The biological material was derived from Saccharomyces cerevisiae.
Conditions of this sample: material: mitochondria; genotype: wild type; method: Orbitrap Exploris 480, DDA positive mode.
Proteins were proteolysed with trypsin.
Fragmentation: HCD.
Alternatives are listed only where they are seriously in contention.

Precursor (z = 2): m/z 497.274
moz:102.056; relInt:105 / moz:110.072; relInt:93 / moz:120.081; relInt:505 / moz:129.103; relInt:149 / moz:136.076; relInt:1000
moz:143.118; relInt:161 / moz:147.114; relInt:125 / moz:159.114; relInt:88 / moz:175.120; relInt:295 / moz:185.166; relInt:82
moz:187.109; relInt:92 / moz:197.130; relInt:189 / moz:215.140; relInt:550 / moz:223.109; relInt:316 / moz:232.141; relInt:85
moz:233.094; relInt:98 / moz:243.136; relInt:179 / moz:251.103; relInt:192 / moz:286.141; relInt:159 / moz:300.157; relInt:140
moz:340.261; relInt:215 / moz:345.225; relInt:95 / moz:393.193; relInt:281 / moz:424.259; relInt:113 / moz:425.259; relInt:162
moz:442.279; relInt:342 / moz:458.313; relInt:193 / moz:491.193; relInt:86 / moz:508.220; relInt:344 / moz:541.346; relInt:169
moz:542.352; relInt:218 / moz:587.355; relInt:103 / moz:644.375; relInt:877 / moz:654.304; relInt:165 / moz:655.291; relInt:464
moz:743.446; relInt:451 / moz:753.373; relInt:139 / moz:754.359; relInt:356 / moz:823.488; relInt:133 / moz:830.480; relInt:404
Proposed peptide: YSVGEIIGR (prob. 99%)
Modifications: none | Elemental formula: C44H72N12O14 | Intensity explained: 55% | Backbone bonds with an ion: 8 of 8 | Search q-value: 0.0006 | Protein: ATP synthase subunit g, mitochondrial (ATP20, Q12233) | Specificity: one end was not made by the enzyme | Residues whose order the peaks leave open: none
Peak identities: y1 at 175.12 | y2 at 232.14 | y3 at 345.23 | y4 at 458.31 | y5 at 587.36 | y6 at 644.38 | y7 at 743.45 | y8 at 830.48 | b2 at 251.10 | b2-H2O at 233.09 | a2 at 223.11 | SV-CO internal at 159.11 | SV internal at 187.11 | EI-CO internal at 215.14 | EI internal at 243.14 | VGE internal at 286.14 | GEI internal at 300.16 | Imm-E at 102.06 | Imm-Y at 136.08